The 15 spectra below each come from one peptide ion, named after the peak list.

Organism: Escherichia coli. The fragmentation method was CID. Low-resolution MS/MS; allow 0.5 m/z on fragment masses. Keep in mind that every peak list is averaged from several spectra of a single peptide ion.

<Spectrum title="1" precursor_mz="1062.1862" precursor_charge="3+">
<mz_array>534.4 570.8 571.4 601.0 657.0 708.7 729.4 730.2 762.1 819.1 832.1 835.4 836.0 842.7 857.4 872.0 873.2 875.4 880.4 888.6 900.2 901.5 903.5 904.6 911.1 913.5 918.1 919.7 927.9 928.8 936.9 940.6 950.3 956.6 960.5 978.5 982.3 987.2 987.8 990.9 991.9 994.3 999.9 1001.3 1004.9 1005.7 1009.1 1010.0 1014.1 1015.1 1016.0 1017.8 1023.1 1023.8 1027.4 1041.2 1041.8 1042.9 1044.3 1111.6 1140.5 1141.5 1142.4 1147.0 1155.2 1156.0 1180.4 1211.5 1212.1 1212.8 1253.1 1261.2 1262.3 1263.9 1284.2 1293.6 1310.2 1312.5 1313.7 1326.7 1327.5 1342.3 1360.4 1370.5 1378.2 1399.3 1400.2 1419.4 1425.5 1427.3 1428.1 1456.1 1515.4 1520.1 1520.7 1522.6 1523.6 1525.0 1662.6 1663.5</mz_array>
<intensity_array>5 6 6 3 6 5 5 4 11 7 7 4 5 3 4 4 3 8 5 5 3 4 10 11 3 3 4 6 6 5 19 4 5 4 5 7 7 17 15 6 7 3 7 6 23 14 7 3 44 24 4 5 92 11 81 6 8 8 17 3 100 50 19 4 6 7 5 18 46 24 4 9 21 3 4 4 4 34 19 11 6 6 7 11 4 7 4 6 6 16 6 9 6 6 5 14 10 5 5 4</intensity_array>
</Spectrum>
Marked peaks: 729.4 y6, 857.4 y7 +Q, 1140.5 y9 +PW, 1211.5 y10 +A, 1312.5 y11 +T, 1522.6 y13 +PI, 960.5 y16++ +LHF, 1212.1 y20++, 1427.3 y24++, 1515.4 b13, 1662.6 b14 +F, 880.4 b15++ +P, 936.9 b16++ +I, 987.8 b17++ +T, 1023.1 b18++ +A, 1014.1 b18-H2O++, 762.1 b7 or y13++, 1141.5 y9 iso1, 1313.7 y11 iso1, 1523.6 y13 iso1, 1663.5 b14 iso1
Top candidate: GNC[Carbamidomethyl]DSEVDQM[Oxidation]LLHFPITAPWQQVLLEK
Certainty: near certain
Taxon: Escherichia coli

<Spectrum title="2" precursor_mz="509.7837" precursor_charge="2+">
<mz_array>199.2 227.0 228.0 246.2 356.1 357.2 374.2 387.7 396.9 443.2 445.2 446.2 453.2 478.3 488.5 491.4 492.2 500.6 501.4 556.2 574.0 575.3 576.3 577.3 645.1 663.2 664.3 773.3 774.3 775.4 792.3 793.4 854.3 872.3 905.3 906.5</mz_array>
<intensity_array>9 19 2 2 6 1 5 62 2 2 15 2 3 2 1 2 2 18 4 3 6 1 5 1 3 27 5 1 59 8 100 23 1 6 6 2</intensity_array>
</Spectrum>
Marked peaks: 246.2 y2 +VK, 374.2 y3 +Q, 445.2 y4 +A, 576.3 y5 +M, 663.2 y6 +S, 792.3 y7 +E, 905.3 y8 +L, 453.2 y8++, 227.0 b2 +IL, 443.2 b4 +ES, 574.0 b5 +M, 773.3 b7 +AQ, 872.3 b8 +V, 774.3 y7-H2O, 387.7 y7-H2O++, 556.2 b5-H2O, 854.3 b8-H2O, 199.2 a2, 500.6 parent-H2O++, 446.2 y4 iso1, 577.3 y5 iso1, 664.3 y6 iso1, 775.4 y7-H2O iso1, 793.4 y7 iso1
Top candidate: ILESMAQVK
Certainty: near certain
Taxon: Escherichia coli

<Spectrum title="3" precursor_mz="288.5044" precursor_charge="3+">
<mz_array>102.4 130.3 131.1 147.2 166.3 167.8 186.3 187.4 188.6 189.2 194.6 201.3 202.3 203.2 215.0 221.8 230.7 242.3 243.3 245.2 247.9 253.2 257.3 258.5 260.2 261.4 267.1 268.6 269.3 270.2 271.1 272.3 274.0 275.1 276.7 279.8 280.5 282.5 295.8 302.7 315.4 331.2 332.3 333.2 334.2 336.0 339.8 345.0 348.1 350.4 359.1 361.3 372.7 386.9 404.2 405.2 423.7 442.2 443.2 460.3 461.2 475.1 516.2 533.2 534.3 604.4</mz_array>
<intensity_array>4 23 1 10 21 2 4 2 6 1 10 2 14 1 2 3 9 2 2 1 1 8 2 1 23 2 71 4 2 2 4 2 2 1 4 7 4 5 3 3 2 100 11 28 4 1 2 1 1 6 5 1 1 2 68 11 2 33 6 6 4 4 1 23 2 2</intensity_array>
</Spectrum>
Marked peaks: 147.2 y1 +K, 260.2 y2 +I, 331.2 y3 +A, 166.3 y3++, 460.3 y4 +E, 230.7 y4++, 339.8 y6++ +FA, 333.2 b3 +KGF, 404.2 b4 +A, 533.2 b5 +E, 267.1 b5++, 604.4 b6 +A, 302.7 b6++, 405.2 b4 iso1, 534.3 b5 iso1
Top candidate: KGFAEAIK
Certainty: near certain
Taxon: Escherichia coli

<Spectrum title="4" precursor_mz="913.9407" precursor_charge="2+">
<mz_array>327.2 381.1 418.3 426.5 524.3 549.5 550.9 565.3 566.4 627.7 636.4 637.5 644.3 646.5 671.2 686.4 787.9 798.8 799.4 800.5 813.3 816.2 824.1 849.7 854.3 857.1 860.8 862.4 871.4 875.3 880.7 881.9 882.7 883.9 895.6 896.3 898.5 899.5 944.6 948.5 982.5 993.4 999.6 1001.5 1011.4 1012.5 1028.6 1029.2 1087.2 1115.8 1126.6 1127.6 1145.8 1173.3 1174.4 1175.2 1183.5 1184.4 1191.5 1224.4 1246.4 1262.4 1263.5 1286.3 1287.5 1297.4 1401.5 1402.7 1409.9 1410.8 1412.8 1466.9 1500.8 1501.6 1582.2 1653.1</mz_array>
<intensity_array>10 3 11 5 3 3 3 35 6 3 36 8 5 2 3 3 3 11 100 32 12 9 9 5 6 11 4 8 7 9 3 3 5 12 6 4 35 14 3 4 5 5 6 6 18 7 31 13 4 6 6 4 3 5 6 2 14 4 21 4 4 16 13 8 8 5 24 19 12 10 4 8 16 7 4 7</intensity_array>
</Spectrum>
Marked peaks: 418.3 y4, 565.3 y5 +F, 636.4 y6 +A, 799.4 y7 +Y, 898.5 y8 +V, 1126.6 y10 +DL, 1183.5 y11 +G, 1401.5 y13 +DC, 1500.8 y14 +V, 327.2 b3 +LNV, 644.3 b6 +VDC, 816.2 b8 +GD, 1028.6 b10 +LV, 1191.5 b11 +Y, 1262.4 b12 +A, 1409.9 b13 +F, 1466.9 b14 +G, 993.4 y9-H2O, 524.3 b5-NH3, 1011.4 y9 or b10-NH3, 566.4 y5 iso1, 637.5 y6 iso1, 800.5 y7 iso1, 899.5 y8 iso1, 1127.6 y10 iso1, 1184.4 y11 iso1, 1263.5 b12 iso1, 1402.7 y13 iso1, 1410.8 b13 iso1
Top candidate: LNVVDCGDLVYAFGDAR
Certainty: near certain
Taxon: Escherichia coli

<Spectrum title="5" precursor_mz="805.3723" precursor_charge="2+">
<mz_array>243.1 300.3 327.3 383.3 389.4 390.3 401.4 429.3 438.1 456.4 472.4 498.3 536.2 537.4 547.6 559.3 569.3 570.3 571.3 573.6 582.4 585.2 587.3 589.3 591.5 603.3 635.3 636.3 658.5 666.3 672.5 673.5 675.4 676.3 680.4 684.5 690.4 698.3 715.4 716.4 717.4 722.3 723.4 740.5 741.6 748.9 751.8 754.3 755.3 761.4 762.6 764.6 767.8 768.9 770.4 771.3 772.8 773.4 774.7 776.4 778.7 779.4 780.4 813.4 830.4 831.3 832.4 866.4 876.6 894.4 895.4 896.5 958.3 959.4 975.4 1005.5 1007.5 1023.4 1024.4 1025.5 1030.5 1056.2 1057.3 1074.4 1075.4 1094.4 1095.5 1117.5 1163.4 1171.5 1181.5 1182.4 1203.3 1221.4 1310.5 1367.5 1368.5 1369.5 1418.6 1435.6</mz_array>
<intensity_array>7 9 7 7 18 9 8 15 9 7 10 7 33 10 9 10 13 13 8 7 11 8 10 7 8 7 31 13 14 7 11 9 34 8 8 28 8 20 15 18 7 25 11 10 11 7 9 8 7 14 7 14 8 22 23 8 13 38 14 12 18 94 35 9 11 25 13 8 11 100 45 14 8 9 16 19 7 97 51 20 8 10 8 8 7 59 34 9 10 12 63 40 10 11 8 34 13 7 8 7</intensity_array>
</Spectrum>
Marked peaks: 536.2 y4, 635.3 y5 +V, 722.3 y6 +S, 779.4 y7 +G, 894.4 y8 +D, 1023.4 y9 +E, 1094.4 y10 +A, 1181.5 y11 +S, 591.5 y11++, 1310.5 y12 +E, 1367.5 y13 +G, 684.5 y13++, 748.9 y14++ +E, 243.1 b2 +LE, 587.3 b6, 716.4 b7 +E, 831.3 b8 +D, 975.4 b10 +GS, 1074.4 b11 +V, 1221.4 b12 +M[Oxidation], 1435.6 b14 +TL, 675.4 y13-H2O++, 498.3 b5-H2O, 569.3 b6-H2O, 698.3 b7-H2O, 958.3 b10-NH3, 559.3 a6, 636.3 y5 iso1, 717.4 b7 iso1, 723.4 y6 iso1, 780.4 y7 iso1, 832.4 b8 iso1, 895.4 y8 iso1, 1024.4 y9 iso1, 1095.5 y10 iso1, 1182.4 y11 iso1, 1368.5 y13 iso1
Top candidate: LEGESAEDGSVM[Oxidation]TLR
Certainty: near certain
Taxon: Escherichia coli

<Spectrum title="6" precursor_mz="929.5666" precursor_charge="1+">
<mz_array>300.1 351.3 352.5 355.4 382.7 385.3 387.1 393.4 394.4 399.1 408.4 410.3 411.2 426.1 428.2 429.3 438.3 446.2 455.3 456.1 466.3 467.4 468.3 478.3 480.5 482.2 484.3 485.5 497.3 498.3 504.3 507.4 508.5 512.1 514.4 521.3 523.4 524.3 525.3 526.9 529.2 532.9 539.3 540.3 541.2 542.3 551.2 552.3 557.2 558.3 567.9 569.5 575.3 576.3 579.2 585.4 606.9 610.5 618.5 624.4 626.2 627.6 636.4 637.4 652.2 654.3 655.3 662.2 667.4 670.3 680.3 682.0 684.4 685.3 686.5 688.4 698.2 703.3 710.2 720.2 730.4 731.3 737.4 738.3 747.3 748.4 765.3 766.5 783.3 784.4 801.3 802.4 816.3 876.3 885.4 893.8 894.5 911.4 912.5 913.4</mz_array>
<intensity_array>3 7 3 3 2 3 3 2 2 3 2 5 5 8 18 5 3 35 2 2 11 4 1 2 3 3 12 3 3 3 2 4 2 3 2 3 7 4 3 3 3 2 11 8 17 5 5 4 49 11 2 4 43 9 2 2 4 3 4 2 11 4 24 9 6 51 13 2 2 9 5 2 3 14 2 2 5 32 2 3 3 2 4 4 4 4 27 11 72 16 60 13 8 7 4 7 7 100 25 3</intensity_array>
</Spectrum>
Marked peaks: 446.2 y4, 575.3 y5 +E, 703.3 y6 +K, 816.3 y7 +L, 484.3 b4, 541.2 b5 +G, 654.3 b6 +I, 783.3 b7 +E, 428.2 y4-H2O, 557.2 y5-H2O, 685.3 y6-H2O, 466.3 b4-H2O, 636.4 b6-H2O, 765.3 b7-H2O, 911.4 parent-H2O, 429.3 y4-H2O iso1, 467.4 b4-H2O iso1, 542.3 b5 iso1, 558.3 y5-H2O iso1, 576.3 y5 iso1, 637.4 b6-H2O iso1, 655.3 b6 iso1, 784.4 b7 iso1
Top candidate: ILKEGIEK
Certainty: near certain
Taxon: Escherichia coli

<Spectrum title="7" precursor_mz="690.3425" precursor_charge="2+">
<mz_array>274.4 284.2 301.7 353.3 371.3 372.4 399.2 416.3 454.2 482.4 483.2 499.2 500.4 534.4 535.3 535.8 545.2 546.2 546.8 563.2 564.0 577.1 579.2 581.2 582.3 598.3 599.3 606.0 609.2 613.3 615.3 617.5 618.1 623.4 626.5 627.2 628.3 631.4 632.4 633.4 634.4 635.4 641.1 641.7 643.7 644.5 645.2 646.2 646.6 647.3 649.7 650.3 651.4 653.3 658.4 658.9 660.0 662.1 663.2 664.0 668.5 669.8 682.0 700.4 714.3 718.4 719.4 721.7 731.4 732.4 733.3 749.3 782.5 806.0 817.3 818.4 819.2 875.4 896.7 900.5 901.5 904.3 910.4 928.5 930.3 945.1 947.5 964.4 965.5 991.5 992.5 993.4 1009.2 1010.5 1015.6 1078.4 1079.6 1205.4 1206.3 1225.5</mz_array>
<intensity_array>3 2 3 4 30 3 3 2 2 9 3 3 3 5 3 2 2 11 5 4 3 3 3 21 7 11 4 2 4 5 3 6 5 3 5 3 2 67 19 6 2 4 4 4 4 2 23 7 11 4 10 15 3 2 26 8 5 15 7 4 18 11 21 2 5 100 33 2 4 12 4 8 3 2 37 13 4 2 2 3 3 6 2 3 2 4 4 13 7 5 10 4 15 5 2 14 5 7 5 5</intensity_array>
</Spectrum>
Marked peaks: 371.3 y3 +PVR, 631.4 y5 +PY, 718.4 y6 +S, 817.3 y7 +V, 964.4 y8 +M[Oxidation], 1078.4 y9 +N, 1225.5 y10 +F, 563.2 b5, 662.1 b6 +V, 749.3 b7 +S, 1009.2 b9 +PY, 1205.4 b11 +PV, 399.2 b4-NH3, 545.2 b5-H2O, 546.2 b5-NH3, 645.2 b6-NH3, 372.4 y3 iso1, 632.4 y5 iso1, 646.2 b6-NH3 iso1, 663.2 b6 iso1, 719.4 y6 iso1, 818.4 y7 iso1, 965.5 y8 iso1, 1079.6 y9 iso1, 1206.3 b11 iso1
Top candidate: GPFNM[Oxidation]VSPYPVR
Certainty: near certain
Taxon: Escherichia coli

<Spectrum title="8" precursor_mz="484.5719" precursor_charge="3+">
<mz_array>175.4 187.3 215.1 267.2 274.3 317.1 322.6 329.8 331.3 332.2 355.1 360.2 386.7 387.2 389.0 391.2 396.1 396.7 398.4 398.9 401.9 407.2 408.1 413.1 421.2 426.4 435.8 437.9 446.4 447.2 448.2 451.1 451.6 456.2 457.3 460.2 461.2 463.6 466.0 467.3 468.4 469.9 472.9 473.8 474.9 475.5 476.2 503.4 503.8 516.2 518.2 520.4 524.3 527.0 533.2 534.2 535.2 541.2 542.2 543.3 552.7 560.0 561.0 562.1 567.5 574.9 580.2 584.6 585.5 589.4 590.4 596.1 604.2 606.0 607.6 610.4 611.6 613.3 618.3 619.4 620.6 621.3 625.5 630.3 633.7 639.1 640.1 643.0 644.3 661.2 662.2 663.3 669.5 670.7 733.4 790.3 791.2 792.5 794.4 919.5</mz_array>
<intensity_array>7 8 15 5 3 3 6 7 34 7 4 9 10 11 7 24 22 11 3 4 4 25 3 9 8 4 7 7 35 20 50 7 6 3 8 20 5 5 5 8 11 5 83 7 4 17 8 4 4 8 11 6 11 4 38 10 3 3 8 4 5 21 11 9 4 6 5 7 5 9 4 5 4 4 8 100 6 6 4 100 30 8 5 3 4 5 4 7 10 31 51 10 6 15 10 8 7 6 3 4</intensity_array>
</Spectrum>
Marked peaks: 533.2 y5, 662.2 y6 +E, 619.4 y11++, 215.1 b2 +IT, 413.1 b4 +PT, 661.2 b6 +FT, 790.3 b7 +E, 919.5 b8 +E, 460.2 b8++, 610.4 y11-H2O++, 542.2 b5-H2O, 386.7 b7-H2O++, 331.3 b6++ or y3, 396.1 y7++ or b7++, 446.4 y4 or y8++, 534.2 y5 iso1, 543.3 b5-H2O iso1, 663.3 y6 iso1
Top candidate: ITPTFTEESDGVR
Certainty: near certain
Taxon: Escherichia coli

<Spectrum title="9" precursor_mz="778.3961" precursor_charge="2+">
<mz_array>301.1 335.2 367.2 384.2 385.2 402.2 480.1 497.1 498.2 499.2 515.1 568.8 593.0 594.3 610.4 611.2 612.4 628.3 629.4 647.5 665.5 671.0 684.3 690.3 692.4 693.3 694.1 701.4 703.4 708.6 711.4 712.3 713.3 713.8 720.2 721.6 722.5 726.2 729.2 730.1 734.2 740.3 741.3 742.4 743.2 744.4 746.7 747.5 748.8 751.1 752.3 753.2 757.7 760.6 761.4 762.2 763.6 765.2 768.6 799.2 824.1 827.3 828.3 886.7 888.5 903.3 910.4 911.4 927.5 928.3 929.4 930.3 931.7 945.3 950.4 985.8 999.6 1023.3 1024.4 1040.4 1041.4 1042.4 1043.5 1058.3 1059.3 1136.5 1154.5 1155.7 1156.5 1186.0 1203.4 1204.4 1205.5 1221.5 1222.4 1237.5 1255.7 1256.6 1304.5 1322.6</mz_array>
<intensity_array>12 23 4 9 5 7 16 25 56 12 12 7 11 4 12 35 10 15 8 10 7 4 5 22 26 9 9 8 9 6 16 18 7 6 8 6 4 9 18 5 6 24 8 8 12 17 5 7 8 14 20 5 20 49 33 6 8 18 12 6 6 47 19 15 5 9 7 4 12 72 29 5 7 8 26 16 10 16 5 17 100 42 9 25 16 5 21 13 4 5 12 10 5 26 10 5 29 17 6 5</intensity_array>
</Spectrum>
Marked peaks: 335.2 y3 +TSK, 498.2 y4 +Y, 611.2 y5 +L, 740.3 y6 +E, 827.3 y7 +S, 928.3 y8 +T, 1041.4 y9 +L, 1154.5 y10 +I, 1255.7 y11 +T, 301.1 b3 +NGE, 515.1 b5 +TI, 729.2 b7 +LT, 945.3 b9 +SE, 1058.3 b10 +L, 1221.5 b11 +Y, 1322.6 b12 +T, 480.1 y4-H2O, 594.3 y5-NH3, 910.4 y8-H2O, 1136.5 y10-H2O, 1237.5 y11-H2O, 497.1 b5-H2O, 799.2 b8-NH3, 1040.4 b10-H2O, 1203.4 b11-H2O, 1304.5 b12-H2O, 628.3 b6 or y11++, 712.3 b7-NH3 or y13-H2O++, 499.2 y4 iso1, 730.1 b7 iso1, 741.3 y6 iso1, 828.3 y7 iso1, 929.4 y8 iso1, 1042.4 y9 iso1, 1059.3 b10 iso1, 1155.7 y10 iso1, 1204.4 b11-H2O iso1, 1222.4 b11 iso1, 1256.6 y11 iso1
Top candidate: NGETILTSELYTSK
Certainty: near certain
Taxon: Escherichia coli

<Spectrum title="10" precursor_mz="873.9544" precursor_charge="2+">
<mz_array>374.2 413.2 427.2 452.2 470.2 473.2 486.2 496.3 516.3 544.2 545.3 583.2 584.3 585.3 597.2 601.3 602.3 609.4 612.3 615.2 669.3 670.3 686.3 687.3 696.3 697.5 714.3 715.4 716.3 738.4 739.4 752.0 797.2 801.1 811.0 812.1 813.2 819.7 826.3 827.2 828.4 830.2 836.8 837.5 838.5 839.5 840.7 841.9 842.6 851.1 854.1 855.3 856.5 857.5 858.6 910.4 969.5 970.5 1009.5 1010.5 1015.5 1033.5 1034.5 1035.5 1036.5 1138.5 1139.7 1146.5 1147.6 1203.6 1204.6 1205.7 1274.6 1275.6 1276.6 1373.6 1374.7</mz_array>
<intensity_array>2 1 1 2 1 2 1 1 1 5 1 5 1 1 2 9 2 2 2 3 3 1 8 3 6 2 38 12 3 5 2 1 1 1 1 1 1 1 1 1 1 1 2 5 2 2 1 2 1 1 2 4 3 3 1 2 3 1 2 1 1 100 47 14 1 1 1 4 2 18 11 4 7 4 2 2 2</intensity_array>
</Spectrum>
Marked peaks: 609.4 y5, 738.4 y6 +E, 837.5 y7 +V, 1033.5 y9 +PV, 1146.5 y10 +I, 1203.6 y11 +G, 1274.6 y12 +A, 1373.6 y13 +V, 544.2 b5, 601.3 b6 +G, 714.3 b7 +I, 583.2 b6-H2O, 696.3 b7-H2O, 686.3 a7, 545.3 b5 iso1, 584.3 b6-H2O iso1, 715.4 b7 iso1, 739.4 y6 iso1, 838.5 y7 iso1, 1034.5 y9 iso1, 1147.6 y10 iso1, 1204.6 y11 iso1, 1275.6 y12 iso1, 1374.7 y13 iso1
Top candidate: MIEVAGIPVVELM[Oxidation]DSK
Certainty: near certain
Taxon: Escherichia coli

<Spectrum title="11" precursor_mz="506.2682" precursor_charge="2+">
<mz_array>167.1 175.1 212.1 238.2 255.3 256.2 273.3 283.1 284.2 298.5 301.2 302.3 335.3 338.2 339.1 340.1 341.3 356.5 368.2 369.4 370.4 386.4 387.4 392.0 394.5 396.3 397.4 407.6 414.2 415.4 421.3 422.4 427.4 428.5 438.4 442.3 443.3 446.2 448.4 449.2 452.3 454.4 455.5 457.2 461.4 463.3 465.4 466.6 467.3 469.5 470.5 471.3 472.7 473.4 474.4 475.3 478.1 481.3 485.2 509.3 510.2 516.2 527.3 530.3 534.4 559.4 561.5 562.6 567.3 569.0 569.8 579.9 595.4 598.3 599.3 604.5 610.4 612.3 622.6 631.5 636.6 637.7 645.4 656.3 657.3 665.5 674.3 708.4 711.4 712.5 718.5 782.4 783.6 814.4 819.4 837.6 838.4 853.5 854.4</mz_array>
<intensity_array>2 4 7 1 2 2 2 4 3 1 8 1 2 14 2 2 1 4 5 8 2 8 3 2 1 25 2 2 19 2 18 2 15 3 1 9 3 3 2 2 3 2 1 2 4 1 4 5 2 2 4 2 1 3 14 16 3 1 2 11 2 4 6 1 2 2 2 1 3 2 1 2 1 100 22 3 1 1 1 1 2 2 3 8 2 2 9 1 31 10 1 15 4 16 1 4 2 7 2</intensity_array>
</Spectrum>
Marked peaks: 175.1 y1 +R, 338.2 y2 +Y, 485.2 y3 +M[Oxidation], 598.3 y4 +L, 711.4 y5 +L, 782.4 y6 +A, 853.5 y7 +A, 427.4 y7++, 301.2 b4, 414.2 b5 +L, 527.3 b6 +L, 674.3 b7 +M[Oxidation], 212.1 b3-H2O, 283.1 b4-H2O, 396.3 b5-H2O, 509.3 b6-H2O, 656.3 b7-H2O, 397.4 b5-H2O iso1, 415.4 b5 iso1, 510.2 b6-H2O iso1, 599.3 y4 iso1, 657.3 b7-H2O iso1, 712.5 y5 iso1, 783.6 y6 iso1, 854.4 y7 iso1
Top candidate: GTAALLM[Oxidation]YR
Certainty: near certain
Taxon: Escherichia coli

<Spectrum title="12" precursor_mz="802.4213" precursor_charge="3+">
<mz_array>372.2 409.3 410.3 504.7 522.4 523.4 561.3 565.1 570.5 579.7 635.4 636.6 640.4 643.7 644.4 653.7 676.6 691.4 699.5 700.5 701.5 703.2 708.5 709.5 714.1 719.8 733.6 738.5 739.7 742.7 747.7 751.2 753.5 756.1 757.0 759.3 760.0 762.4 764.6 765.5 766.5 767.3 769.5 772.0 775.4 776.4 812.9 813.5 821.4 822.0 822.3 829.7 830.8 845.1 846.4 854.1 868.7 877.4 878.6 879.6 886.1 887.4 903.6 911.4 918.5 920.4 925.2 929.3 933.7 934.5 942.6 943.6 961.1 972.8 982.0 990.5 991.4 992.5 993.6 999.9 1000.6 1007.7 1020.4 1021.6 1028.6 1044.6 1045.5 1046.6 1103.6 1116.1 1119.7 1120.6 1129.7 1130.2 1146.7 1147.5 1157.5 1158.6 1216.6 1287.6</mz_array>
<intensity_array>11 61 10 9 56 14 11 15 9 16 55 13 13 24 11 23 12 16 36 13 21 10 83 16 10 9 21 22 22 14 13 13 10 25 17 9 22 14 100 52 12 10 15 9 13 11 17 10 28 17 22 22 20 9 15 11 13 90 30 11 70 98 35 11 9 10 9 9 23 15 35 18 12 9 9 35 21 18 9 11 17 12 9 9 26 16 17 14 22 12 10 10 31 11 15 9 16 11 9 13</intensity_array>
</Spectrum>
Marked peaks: 409.3 y3 +PHR, 522.4 y4 +L, 635.4 y5 +L, 764.6 y6 +E, 877.4 y7 +L, 990.5 y8 +I, 1119.7 y9 +E, 1028.6 y17++, 1129.7 y19++ +TT, 1044.6 b9, 1157.5 b10 +I, 708.5 b12++ +EE, 821.4 b14++ +IL, 886.1 b15++ +E, 942.6 b16++ +L, 1116.1 b19++ +LPH, 699.5 b12-H2O++, 410.3 y3 iso1, 523.4 y4 iso1, 636.6 y5 iso1, 765.5 y6 iso1, 878.6 y7 iso1, 991.4 y8 iso1, 1158.6 b10 iso1
Top candidate: M[Oxidation]TTNTHTLQIEEILELLPHR
Certainty: near certain
Taxon: Escherichia coli

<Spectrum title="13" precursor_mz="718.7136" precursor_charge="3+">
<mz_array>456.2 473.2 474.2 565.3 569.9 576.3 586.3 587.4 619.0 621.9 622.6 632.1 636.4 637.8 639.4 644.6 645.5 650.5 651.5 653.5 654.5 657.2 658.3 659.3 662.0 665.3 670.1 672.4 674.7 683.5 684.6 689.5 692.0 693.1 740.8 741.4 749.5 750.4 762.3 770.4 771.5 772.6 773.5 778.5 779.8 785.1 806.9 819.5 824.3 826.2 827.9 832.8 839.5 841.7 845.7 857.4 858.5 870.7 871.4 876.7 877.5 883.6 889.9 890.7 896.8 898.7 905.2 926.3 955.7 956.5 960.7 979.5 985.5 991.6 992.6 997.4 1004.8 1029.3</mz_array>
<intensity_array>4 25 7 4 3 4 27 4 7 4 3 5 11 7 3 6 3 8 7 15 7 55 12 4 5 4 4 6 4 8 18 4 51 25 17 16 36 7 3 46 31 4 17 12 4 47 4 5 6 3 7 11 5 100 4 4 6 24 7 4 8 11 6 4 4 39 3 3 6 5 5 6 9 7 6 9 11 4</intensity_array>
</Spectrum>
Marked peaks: 473.2 y4, 586.3 y5 +I, 657.2 y6 +A, 770.4 y7 +L, 883.6 y8 +L, 997.4 y9 +N, 684.6 y13++, 672.4 b5, 858.5 b7 +DA, 636.4 b11++, 749.5 b13++ +LL, 785.1 b14++ +A, 841.7 b15++ +I, 898.7 b16++ +N, 1004.8 b18++ or y18-H2O++, 474.2 y4 iso1, 587.4 y5 iso1, 658.3 y6 iso1
Top candidate: KPM[Oxidation]LWDADALNLLAINPDK
Certainty: near certain
Taxon: Escherichia coli

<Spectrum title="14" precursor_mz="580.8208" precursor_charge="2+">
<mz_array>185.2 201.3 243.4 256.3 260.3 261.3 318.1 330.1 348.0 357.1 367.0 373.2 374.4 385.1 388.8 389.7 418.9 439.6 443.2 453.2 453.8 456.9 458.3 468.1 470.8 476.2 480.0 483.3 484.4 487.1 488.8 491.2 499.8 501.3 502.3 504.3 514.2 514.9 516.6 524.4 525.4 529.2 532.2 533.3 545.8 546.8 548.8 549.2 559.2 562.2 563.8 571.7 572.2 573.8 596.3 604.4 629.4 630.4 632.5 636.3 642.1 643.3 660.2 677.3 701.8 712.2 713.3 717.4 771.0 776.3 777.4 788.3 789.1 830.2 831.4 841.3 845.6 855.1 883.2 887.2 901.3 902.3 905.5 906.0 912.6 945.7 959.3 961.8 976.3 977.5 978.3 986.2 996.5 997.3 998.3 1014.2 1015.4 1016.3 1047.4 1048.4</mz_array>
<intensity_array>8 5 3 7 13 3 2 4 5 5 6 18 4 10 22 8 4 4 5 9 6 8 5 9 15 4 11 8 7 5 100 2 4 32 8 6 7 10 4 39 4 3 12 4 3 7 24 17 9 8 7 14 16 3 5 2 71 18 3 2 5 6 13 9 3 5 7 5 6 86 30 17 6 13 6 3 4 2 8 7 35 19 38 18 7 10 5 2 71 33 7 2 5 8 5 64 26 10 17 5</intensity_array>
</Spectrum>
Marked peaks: 260.3 y2 +IK, 373.2 y3 +I, 501.3 y4 +Q, 629.4 y6 +GA, 776.3 y7 +M[Oxidation], 388.8 y7++, 905.5 y8 +E, 453.2 y8++, 976.3 y9 +A, 488.8 y9++, 1047.4 y10 +A, 524.4 y10++, 185.2 b2 +IA, 385.1 b4 +AE, 532.2 b5 +M[Oxidation], 660.2 b7 +GA, 788.3 b8 +Q, 901.3 b9 +I, 1014.2 b10 +I, 483.3 y4-H2O, 367.0 b4-H2O, 514.2 b5-H2O, 642.1 b7-H2O, 883.2 b9-H2O, 996.5 b10-H2O, 997.3 b10-NH3, 357.1 a4, 571.7 parent-H2O++, 374.4 y3 iso1, 502.3 y4 iso1, 533.3 b5 iso1, 630.4 y6 iso1, 777.4 y7 iso1, 902.3 b9 iso1, 998.3 b10-NH3 iso1, 1048.4 y10 iso1
Top candidate: IAAEM[Oxidation]GAQIIK
Certainty: near certain
Taxon: Escherichia coli

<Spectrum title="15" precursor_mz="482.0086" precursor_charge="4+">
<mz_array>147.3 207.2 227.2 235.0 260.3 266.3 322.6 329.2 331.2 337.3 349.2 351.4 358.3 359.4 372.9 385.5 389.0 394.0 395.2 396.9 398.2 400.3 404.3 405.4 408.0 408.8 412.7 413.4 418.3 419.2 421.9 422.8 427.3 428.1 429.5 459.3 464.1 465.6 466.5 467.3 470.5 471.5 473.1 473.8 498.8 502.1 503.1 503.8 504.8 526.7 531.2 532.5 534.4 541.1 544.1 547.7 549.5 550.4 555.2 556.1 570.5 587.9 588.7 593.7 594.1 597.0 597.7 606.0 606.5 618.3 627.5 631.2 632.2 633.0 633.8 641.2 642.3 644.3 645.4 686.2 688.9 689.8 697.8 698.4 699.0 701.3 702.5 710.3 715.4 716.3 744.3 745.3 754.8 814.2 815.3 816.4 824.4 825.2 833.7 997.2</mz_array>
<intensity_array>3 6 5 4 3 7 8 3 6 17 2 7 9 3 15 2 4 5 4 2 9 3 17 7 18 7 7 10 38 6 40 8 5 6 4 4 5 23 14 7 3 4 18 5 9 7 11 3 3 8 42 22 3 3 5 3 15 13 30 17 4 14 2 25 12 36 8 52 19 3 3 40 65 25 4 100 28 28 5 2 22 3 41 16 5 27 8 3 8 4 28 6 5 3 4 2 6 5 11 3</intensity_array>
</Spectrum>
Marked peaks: 331.2 y3 +AIK, 418.3 y4 +S, 531.2 y5 +L, 715.4 y7 +AL, 358.3 y7++, 498.8 b9++, 555.2 b10++ +L, 606.0 b11++ +T, 404.3 b11+++, 641.2 b12++ +A, 697.8 b13++ +L, 532.5 b15+++ +LS, 833.7 b16++ +A, 593.7 b17+++ +I, 632.2 b12-H2O++, 688.9 b13-H2O++, 473.1 a4, 465.6 y9++ or b13+++, 597.0 y17+++ or b11-H2O++, 644.3 y6 or y13++, 419.2 y4 iso1, 716.3 y7 iso1
Top candidate: HEFSHATGELTALLSAIK
Certainty: near certain
Taxon: Escherichia coli